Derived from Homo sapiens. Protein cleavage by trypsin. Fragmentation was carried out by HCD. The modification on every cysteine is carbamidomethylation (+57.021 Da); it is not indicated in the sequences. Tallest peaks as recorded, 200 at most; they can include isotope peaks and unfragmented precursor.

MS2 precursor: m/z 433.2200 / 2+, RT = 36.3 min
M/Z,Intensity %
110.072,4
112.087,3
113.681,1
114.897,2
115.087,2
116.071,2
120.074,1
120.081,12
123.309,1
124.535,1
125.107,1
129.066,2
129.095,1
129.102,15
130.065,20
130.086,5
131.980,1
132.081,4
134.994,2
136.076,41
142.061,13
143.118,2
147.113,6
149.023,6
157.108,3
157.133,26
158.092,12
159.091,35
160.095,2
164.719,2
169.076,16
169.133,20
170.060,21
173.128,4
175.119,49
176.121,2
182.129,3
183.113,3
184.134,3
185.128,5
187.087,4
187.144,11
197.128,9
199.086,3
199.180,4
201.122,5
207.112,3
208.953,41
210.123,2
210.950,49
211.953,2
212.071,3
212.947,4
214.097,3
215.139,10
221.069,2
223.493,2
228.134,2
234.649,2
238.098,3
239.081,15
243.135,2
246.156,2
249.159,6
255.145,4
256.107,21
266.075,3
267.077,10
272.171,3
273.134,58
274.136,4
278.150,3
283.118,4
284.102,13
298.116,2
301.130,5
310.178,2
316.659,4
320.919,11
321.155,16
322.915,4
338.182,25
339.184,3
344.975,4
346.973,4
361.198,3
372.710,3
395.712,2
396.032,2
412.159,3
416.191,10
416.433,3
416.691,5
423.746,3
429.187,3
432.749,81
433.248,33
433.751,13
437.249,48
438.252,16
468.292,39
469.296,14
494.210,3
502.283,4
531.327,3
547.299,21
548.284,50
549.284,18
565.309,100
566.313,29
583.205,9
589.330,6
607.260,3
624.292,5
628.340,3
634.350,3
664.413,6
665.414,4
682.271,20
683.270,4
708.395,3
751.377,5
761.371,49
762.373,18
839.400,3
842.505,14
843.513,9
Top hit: NWQVYR
Match probability: 98%
Chemical formula: C40H56N12O10
Precursor error: +1.4 ppm
Matched intensity: 40%
Protein's organism: Homo sapiens
Precursor neutral mass: 864.425 Da
Fragment ions: 175.12 -> y1+, 338.18 -> y2+, 437.25 -> y3+, 565.31 -> y4+, 301.13 -> b2+, 429.19 -> b3+, 157.11 -> y1-H2O+, 158.09 -> y1-NH3+, 321.16 -> y2-NH3+, 547.30 -> y4-H2O+, 548.28 -> y4-NH3+, 283.12 -> b2-H2O+, 284.10 -> b2-NH3+, 412.16 -> b3-NH3+, 273.13 -> a2+, 228.13 -> internal QV, 112.09 -> imm. R-NH3, 136.08 -> imm. Y, 159.09 -> imm. W, 160.10 -> imm. W isotope, 176.12 -> y1+ isotope, 274.14 -> a2+ isotope, 339.18 -> y2+ isotope, 438.25 -> y3+ isotope, 549.28 -> y4-NH3+ isotope, 566.31 -> y4+ isotope